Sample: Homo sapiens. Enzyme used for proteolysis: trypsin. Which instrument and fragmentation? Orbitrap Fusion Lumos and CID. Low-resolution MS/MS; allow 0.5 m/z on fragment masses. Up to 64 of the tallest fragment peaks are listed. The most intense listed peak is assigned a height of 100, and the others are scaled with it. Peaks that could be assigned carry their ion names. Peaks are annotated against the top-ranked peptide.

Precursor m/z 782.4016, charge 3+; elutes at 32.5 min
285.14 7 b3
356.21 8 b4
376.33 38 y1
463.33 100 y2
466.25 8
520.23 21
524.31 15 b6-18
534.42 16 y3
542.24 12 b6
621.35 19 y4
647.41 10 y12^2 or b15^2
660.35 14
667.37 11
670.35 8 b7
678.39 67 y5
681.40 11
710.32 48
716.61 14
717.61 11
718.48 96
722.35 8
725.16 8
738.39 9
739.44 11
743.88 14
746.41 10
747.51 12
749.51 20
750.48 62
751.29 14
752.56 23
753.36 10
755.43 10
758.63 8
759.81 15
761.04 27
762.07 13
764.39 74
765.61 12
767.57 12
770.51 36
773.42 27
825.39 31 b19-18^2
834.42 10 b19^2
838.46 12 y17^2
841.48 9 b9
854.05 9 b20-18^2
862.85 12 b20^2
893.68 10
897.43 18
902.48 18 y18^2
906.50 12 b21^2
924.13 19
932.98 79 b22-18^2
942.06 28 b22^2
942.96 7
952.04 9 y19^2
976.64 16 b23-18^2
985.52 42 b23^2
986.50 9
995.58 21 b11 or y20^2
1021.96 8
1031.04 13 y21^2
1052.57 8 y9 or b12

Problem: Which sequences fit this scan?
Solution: NAVASVQNGPGGGPSSSSIGSASK(+229.16) 99%

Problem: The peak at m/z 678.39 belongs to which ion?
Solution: m/z 678.39 is assigned as y5, that is, the last 5 residues (GSASK), charge 1+.

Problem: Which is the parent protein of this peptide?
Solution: THO complex subunit 2 (THOC2, Q8NI27), residues 1195 to 1218.

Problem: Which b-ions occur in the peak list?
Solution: b3, b4, b6, b7, b9, b19, b20, b21, b22 and b23.

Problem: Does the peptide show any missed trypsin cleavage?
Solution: None were missed.